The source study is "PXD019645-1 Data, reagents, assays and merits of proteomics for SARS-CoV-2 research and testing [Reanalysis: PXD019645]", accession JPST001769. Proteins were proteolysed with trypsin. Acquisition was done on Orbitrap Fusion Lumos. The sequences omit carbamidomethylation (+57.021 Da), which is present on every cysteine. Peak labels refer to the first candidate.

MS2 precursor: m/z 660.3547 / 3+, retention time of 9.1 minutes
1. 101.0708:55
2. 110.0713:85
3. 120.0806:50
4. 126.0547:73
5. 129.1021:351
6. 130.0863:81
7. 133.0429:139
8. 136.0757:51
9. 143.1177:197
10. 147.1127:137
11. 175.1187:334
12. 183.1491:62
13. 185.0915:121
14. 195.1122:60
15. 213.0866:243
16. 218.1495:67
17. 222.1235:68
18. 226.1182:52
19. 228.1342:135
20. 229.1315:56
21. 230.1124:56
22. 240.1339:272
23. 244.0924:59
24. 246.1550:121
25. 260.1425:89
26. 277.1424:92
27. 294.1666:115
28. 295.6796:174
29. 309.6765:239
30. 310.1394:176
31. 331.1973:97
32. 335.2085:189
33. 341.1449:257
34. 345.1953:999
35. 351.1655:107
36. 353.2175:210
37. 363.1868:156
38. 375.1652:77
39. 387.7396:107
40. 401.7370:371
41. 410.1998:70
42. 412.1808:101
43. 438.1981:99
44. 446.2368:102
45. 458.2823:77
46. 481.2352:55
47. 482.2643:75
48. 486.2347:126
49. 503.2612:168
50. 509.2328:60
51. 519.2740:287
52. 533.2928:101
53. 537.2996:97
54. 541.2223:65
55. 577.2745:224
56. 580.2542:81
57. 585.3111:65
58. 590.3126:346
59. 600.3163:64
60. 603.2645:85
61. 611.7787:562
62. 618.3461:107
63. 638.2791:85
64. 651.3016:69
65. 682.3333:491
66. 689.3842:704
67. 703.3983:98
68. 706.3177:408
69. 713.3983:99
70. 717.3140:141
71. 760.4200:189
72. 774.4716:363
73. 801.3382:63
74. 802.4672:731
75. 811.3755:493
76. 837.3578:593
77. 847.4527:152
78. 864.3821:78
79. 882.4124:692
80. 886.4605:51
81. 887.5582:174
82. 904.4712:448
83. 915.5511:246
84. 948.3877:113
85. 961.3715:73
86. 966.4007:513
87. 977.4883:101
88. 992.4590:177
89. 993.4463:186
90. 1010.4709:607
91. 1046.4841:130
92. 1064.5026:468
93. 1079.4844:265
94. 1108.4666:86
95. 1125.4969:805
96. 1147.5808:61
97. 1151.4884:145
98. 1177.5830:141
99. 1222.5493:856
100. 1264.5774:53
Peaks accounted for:
mz,ion
147.1127,y1 +K
363.1868,y3 +TD
533.2928,y5 +GL
590.3126,y6 +G
703.3983,y7 +L
760.4200,y8 +G
847.4527,y9 +S
904.4712,y10 +G
1064.5026,y11 +C
1177.5830,y12 +I
294.1666,b2 +HR
519.2740,b4 +PQ
260.1425,b4++
618.3461,b5 +V
309.6765,b5++
689.3842,b6 +A
345.1953,b6++
802.4672,b7 +I
401.7370,b7++
915.5511,b8 +I
458.2823,b8++
129.1021,y1-H2O
130.0863,y1-NH3
886.4605,y10-H2O
1046.4841,y11-H2O
277.1424,b2-NH3
774.4716,a7
887.5582,a8
228.1342,int GLG
101.0708,imm. Q
110.0713,imm. H
133.0429,imm. C(cam)
Top hit: HRPQVAIICGSGLGGLTDK, near certain, 99%
PTMs: only the fixed ones | Elemental formula: C84H143N27O26S | Calculated monoisotopic mass: 1978.0418 Da | Intensity explained: 38% | Bonds covered: 14 of 18 | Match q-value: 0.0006 | Stretches of unproven order: H1-R2, P3-Q4, G15-L16, T17-D18